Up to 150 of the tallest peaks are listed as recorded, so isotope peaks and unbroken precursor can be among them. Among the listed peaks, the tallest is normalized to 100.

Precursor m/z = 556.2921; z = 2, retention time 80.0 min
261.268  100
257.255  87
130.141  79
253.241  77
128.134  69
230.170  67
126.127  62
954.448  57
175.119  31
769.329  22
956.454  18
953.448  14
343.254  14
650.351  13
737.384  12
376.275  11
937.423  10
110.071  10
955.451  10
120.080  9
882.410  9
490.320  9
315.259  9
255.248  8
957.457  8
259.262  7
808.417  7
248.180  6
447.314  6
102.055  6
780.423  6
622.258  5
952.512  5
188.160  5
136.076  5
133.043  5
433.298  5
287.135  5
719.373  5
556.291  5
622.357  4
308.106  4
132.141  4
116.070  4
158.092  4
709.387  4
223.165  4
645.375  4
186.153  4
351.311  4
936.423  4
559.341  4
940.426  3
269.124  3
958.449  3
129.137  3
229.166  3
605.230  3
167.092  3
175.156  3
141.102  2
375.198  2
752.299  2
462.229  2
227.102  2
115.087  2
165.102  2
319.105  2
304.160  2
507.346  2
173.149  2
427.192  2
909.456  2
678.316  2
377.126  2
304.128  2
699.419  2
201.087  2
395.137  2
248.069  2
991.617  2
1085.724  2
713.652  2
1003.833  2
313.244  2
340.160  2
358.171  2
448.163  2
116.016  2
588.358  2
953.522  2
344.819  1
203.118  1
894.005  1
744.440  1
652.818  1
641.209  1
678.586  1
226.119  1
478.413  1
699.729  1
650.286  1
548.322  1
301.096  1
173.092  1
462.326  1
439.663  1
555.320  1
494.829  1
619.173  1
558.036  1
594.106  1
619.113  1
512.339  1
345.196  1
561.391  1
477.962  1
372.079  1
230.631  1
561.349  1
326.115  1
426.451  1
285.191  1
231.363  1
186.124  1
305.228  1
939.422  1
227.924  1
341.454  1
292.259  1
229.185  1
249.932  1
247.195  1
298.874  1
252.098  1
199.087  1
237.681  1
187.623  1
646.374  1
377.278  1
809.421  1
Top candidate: [TMT6plex]-IFC[Carbamidomethyl]SAER (very high, 99%)
Modifications: a TMT 6/10/11-plex tag on the N-terminus and carbamidomethylation on C3
Chemical formula: C45[13C]4H79N12[15N]O14S
Backbone bonds with an ion: 6 of 6
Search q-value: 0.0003
Organism: Mytilus galloprovincialis
Precursor neutral mass: 1110.570 Da
Order taken from the database: none
Annotated peaks: [(175.12, "y1"), (304.16, "y2"), (375.20, "y3"), (462.23, "y4"), (622.26, "y5"), (769.33, "y6"), (343.25, "b1"), (490.32, "b2"), (650.35, "b3"), (737.38, "b4"), (808.42, "b5"), (158.09, "y1-17"), (287.14, "y2-17"), (358.17, "y3-17"), (605.23, "y5-17"), (752.30, "y6-17"), (719.37, "b4-18"), (315.26, "a1"), (462.33, "a2"), (622.36, "a3"), (709.39, "a4"), (780.42, "a5"), (556.29, "parent(2+)"), (301.10, "internal C[Carbamidomethyl]SA-18"), (319.11, "internal C[Carbamidomethyl]SA"), (377.13, "internal FC[Carbamidomethyl]S-18"), (395.14, "internal FC[Carbamidomethyl]S"), (102.06, "imm E"), (120.08, "imm F"), (133.04, "imm C(cam)"), (230.17, "cleaved tag"), (126.13, "reporter"), (128.13, "reporter"), (129.14, "reporter"), (130.14, "reporter"), (809.42, "b5 13C")]

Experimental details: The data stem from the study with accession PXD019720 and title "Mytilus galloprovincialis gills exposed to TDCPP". The specimen is from Mytilus galloprovincialis. Experimental condition: run type: fraction series; material: gills; mixed conditions: control, solvent control (acetone) and TDCPP 10 µg/L at 7 and 28 days; extract: high pH reversed-phase peptide fraction; fraction: fraction 5. For digestion, trypsin was used. For these measurements the instrument was LTQ Orbitrap Elite.